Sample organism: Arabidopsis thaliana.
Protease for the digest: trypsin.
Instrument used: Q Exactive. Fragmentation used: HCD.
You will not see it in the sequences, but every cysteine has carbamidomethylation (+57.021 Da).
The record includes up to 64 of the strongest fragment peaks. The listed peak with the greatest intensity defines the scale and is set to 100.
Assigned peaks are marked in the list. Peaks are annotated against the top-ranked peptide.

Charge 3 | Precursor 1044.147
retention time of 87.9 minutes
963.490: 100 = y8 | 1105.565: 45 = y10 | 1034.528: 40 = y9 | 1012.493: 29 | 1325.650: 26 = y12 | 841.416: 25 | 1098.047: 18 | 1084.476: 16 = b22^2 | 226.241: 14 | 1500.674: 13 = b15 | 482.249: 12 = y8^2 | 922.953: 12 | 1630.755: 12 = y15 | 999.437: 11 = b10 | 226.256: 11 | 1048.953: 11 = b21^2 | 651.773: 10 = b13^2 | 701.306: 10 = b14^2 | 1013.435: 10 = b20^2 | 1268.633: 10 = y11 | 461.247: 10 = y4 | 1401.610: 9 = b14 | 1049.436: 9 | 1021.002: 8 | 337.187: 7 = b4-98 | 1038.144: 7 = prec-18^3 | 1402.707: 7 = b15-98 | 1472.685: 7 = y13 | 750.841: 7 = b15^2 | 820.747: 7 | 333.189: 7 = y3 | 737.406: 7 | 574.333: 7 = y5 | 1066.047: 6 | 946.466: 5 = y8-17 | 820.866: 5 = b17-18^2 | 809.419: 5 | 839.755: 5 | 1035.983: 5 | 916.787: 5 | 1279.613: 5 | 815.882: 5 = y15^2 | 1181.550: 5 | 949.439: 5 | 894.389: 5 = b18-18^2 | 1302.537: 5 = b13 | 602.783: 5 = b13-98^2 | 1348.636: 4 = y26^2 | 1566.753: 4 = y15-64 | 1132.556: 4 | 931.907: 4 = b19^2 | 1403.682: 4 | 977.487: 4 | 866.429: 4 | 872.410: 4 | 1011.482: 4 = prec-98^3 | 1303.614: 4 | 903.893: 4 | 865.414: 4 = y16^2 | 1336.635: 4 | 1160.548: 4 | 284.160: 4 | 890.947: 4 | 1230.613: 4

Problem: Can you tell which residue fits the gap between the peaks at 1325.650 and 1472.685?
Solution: They sit 147.035 apart, and that matches methionine (M) with oxidation (residue mass 147.035).

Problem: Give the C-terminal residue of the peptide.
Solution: Residue: arginine (R).

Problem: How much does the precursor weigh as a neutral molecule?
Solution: 3129.419 Da = 3 × (m/z − 1.00728).

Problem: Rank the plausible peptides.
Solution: LGPS[Phospho]PGSSHVSTDVVGTM[Oxidation]GYAAPEYIQTGR (0.90)

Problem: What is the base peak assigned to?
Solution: The identity of the m/z 963.490 peak is y8: the last 8 residues (PEYIQTGR), charge 1+.

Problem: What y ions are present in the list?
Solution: y3, y4, y5, y8, y9, y10, y11, y12, y13, y15, y16 and y26.